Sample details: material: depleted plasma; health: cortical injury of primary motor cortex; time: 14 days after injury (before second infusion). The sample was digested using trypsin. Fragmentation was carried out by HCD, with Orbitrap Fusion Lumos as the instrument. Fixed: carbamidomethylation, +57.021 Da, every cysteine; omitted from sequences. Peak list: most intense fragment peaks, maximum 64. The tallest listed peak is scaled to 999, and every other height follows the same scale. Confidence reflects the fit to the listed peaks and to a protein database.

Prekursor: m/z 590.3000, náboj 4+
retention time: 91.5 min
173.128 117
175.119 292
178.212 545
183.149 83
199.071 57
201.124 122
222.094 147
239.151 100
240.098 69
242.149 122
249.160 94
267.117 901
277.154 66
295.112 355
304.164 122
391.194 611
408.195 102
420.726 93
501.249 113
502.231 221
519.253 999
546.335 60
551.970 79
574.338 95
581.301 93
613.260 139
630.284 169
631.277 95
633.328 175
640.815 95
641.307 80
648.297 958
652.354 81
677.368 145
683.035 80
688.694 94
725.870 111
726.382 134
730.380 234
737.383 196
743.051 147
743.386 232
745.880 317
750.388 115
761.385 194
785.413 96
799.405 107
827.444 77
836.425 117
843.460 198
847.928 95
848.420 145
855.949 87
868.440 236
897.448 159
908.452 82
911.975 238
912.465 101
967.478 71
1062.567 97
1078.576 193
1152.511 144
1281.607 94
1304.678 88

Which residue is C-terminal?
Arginine, R.

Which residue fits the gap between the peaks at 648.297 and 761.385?
The observed gap, 113.088, agrees with the residue mass of leucine or isoleucine (L/I), 113.084.

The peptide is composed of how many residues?
19 residues.

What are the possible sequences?
MYLQKGFPIKEDFLEQSER (confidence 99%)

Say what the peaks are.
175.119 y1 | 304.164 y2 | 391.194 y3 | 519.253 y4 | 648.297 y5 | 761.385 y6 | 908.452 y7 | 1152.511 y9 | 640.815 y10(2+) | 745.880 y12(2+) | 847.928 y14(2+) | 911.975 y15(2+) | 688.694 y17(3+) | 743.051 y18(3+) | 295.112 b2 | 408.195 b3 | 868.440 b7 | 1078.576 b9 | 725.870 b12(2+) | 799.405 b13(2+) | 855.949 b14(2+) | 501.249 y4-18 | 502.231 y4-17 | 630.284 y5-18 | 631.277 y5-17 | 967.478 y16-17(2+) | 267.117 a2 | 242.149 internal-LQ | 249.160 internal-YL-28 | 277.154 internal-YL | 730.380 internal-PIKEDF | 743.386 y18(3+) 13C

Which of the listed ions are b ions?
b2, b3, b7, b9, b12, b13 and b14.

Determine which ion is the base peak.
For m/z 519.253, the assignment is y4: the last 4 residues (QSER), charge 1+.

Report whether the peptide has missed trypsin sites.
Total missed: 2 (after K5 and K10).